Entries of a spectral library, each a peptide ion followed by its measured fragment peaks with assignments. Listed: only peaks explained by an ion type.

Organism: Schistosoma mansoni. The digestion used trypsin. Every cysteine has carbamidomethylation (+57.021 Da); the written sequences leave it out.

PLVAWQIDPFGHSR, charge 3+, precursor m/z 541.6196
120.081	40	immonium F
158.092	6	y1-NH3
159.092	37	immonium W
175.119	37	y1
183.149	23	a2
211.144	23	b2
310.212	13	b3
381.249	14	b4
439.205	5	y4-NH3
456.231	19	y4
567.329	15	b5
603.296	21	y5
613.297	11	y10-NH3++
683.329	7	y6-NH3
695.389	5	b6
700.352	100	y6
815.380	11	y7
Match probability: 99%

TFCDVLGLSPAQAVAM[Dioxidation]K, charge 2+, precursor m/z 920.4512
129.102	93	y1-H2O
130.086	38	y1-NH3
133.043	39	immonium C(cam)
147.113	59	y1
221.128	67	a2
249.124	30	b2
297.155	37	int PAQ
310.142	29	y2
368.193	49	int PAQA
375.130	48	int CDV
381.179	32	y3
423.133	21	int FCD
480.248	34	y4
524.181	32	b4
551.280	33	y5
847.439	65	y8
934.460	85	y9
1104.561	100	y11
1217.651	23	y12
Match probability: 90%

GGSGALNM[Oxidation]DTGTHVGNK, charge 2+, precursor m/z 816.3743
129.102	100	y1-H2O
130.087	21	y1-NH3
147.113	44	y1
241.094	13	b4-H2O
261.155	12	y2
302.144	12	a5
312.129	15	b5-H2O
318.177	50	y3
330.142	30	b5
398.204	16	y8-H2O++
417.248	28	y4
554.307	13	y5
643.308	17	y12-NH3++
712.373	21	y7
813.412	21	y8
1011.489	25	y10-CH4SO
Match probability: 99%